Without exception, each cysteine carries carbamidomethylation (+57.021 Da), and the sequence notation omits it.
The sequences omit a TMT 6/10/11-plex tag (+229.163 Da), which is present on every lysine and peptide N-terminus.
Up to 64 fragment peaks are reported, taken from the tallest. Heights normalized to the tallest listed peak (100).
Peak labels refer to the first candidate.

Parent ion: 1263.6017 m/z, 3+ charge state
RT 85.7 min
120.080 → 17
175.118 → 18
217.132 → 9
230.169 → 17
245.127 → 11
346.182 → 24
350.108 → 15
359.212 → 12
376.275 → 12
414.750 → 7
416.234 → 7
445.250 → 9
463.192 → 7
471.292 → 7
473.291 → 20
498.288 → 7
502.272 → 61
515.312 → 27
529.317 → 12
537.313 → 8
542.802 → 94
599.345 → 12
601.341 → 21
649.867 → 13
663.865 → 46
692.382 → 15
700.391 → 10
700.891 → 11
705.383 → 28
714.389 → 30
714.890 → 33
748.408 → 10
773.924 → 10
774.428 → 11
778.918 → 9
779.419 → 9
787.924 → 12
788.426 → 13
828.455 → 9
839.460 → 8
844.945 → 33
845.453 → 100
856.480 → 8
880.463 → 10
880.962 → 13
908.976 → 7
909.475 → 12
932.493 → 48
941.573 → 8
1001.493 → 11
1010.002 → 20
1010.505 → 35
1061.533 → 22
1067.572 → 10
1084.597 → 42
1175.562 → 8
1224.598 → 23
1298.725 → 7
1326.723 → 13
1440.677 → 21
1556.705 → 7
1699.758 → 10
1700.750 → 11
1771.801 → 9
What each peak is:
120.08 → F immonium
175.12 → y1
217.13 → internal-PF-CO
230.17 → whole tag
245.13 → internal-PF
346.18 → y3
359.21 → b1
445.25 → y4
498.29 → b2-NH3
502.27 → y5
515.31 → b2
542.80 → b7++
599.35 → b8++
601.34 → y6
663.87 → b9++
705.38 → b10-H2O++
714.39 → b10++
714.89 → b10++ M+1
748.41 → y7
778.92 → b11-H2O++
779.42 → b11-H2O++ M+1
787.92 → b11++
788.43 → b11++ M+1
839.46 → b5-NH3
844.95 → b12++
845.45 → y8
856.48 → b5
880.46 → b13++
880.96 → b13++ M+1
908.98 → b14++
909.48 → b14++ M+1
932.49 → y9
1001.49 → b16-NH3++
1010.00 → b16++
1010.51 → b16++ M+1
1061.53 → y10
1067.57 → b7-NH3
1084.60 → b7
1224.60 → y11
1298.73 → a9
1326.72 → b9
1440.68 → y13
1699.76 → y16
1700.75 → y16 M+1
What it could be:
#1 ERPPFIDLETFNAGSDAGSDSEYESPFVGVGNR: confident
Elemental formula: C163[13C]4H247N42[15N]O58
Monoisotopic mass: 3787.7805 Da
Precursor error: +0.7 ppm
Explained intensity: 83%
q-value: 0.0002
Source protein: Zinc transporter ZIP3 (Slc39a3, Q99K24)
Position in protein: 111-143
Protein's organism: Mus musculus
Observed mass: 3787.783 Da

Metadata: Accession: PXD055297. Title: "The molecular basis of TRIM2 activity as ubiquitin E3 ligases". The study's record names Homo sapiens and Mus musculus. The sample: method: TMT isobaric labelling, high pH reversed-phase fractionation, nanoLC-MS/MS DDA; fraction: fraction 10. The proteins underwent trypsin digestion. The technique used to fragment the peptides was HCD.